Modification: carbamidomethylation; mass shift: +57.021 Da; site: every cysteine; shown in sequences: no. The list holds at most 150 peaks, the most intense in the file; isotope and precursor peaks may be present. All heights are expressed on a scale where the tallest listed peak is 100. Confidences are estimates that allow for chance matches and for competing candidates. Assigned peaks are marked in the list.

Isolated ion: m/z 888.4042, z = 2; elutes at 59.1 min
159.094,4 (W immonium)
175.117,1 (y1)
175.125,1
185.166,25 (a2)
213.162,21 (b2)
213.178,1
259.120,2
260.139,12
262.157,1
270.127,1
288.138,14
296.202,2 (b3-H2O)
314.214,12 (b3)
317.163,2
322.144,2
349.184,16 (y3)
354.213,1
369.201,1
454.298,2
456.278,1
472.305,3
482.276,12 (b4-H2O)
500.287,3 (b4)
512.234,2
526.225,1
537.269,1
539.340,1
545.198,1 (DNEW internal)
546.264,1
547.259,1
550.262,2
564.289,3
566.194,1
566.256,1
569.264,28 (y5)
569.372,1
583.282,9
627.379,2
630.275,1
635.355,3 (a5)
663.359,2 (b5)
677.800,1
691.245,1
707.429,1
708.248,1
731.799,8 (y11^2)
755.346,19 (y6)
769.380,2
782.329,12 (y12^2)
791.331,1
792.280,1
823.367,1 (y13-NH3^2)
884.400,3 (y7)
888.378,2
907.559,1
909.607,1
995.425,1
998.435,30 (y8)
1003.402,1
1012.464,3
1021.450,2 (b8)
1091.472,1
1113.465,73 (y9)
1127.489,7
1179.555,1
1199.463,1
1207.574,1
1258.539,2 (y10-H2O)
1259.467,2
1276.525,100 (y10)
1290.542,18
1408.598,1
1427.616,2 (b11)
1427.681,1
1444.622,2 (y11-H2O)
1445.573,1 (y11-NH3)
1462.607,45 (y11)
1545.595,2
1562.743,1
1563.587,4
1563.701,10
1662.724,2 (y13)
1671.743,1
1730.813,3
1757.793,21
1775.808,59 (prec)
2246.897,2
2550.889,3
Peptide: LVTWYDNEWGYSSR
Match probability: 99%
Modified residues: none
Elemental formula: C82H110N20O25
Error: -0.7 ppm
Bonds covered: 11 of 13
Precursor neutral mass: 1774.794 Da
Residues whose order the peaks leave open: G10-Y11

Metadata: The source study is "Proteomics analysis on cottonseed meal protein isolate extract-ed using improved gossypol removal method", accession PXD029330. The sample is from Gossypium hirsutum. Conditions of this sample: material: cottonseed meal protein isolate; treatment: gossypol removal (phosphoric acid in ethanol). Protein digestion was performed with trypsin. Instrument: TripleTOF 6600.